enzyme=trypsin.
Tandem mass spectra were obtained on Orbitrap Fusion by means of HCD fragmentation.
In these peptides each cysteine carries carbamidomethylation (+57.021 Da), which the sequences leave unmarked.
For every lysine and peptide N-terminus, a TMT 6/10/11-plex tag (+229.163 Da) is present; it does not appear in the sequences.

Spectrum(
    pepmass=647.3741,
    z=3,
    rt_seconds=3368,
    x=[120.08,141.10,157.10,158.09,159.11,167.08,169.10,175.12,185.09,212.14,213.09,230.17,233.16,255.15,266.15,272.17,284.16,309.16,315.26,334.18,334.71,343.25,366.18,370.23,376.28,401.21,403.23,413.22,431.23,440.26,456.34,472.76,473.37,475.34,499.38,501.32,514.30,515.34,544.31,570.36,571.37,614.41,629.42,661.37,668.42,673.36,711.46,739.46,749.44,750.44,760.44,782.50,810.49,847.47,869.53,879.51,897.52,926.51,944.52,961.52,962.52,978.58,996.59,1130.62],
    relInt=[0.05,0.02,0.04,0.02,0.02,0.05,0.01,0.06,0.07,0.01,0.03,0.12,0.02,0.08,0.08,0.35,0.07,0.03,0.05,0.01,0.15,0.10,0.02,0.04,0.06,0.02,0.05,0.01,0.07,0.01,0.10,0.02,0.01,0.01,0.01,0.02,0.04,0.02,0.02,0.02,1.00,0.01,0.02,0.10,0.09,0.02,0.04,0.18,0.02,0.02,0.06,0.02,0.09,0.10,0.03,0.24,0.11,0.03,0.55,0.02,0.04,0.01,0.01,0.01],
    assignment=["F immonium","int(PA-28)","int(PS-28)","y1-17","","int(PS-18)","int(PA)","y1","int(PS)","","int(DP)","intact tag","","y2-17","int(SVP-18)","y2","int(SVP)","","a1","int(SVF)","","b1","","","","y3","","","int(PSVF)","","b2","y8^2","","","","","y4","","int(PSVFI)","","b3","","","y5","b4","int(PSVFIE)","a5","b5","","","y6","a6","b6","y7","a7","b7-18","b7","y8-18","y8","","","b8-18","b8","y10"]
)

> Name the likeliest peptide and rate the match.
ILDPAASVPSVFIEPR [confident]

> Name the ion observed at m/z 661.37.
The peak at m/z 661.37 comes from y5, that is, the last 5 residues (FIEPR), charge 1+.

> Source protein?
KIAA1549 homolog (Kiaa1549, D3Z9D0), residues 1561 to 1576 (shared; other genes: 1).